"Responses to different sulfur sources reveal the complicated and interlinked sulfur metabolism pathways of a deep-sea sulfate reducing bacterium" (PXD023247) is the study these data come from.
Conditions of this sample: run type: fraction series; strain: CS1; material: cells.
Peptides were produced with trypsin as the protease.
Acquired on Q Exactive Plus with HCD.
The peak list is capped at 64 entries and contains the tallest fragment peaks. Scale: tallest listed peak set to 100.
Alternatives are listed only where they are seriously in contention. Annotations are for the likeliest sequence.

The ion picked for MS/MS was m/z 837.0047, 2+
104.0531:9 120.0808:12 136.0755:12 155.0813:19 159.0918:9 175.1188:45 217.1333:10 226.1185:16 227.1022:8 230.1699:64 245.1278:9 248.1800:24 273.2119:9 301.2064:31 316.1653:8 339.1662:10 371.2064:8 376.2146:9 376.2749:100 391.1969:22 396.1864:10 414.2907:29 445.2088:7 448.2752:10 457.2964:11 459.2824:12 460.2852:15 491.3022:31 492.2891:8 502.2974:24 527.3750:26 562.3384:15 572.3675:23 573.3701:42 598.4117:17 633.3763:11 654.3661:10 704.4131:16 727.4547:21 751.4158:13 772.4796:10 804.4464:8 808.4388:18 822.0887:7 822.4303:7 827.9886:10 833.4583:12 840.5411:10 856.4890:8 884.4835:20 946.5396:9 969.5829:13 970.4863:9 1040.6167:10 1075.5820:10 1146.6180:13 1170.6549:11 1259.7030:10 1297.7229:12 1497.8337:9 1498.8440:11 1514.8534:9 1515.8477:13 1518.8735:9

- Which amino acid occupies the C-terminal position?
  K (lysine).

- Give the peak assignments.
  * 376.2749 = y1 +K[TMT6plex]
* 491.3022 = y2 +D
* 562.3384 = y3 +A
* 633.3763 = y4 +A
* 704.4131 = y5 +A
* 833.4583 = y6 +E
* 946.5396 = y7 +L
* 1075.5820 = y8 +E
* 1146.6180 = y9 +A
* 1259.7030 = y10 +L
* 301.2064 = b1 +[TMT6plex]-A
* 414.2907 = b2 +L
* 527.3750 = b3 +L
* 598.4117 = b4 +A
* 727.4547 = b5 +E
* 840.5411 = b6 +L
* 969.5829 = b7 +E
* 1040.6167 = b8 +A
* 1297.7229 = b11 +AAD
* 273.2119 = a1
* 827.9886 = parent-H2O++
* 230.1699 = tag ion

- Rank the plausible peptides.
  [TMT6plex]-ALLAELEAAADK[TMT6plex] - highly likely

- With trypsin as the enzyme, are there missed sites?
  No site was missed.

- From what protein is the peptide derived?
  MarR family transcriptional regulator (E8L03_18515, A0ABX6NJE0), residues 107 to 118.

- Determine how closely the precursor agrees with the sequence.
  Error in ppm: +8.1 (calculated m/z 836.9979).

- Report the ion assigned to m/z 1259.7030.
  That's y10 at m/z 1259.7030, in other words the last 10 residues (LAELEAAADK), charge 1+.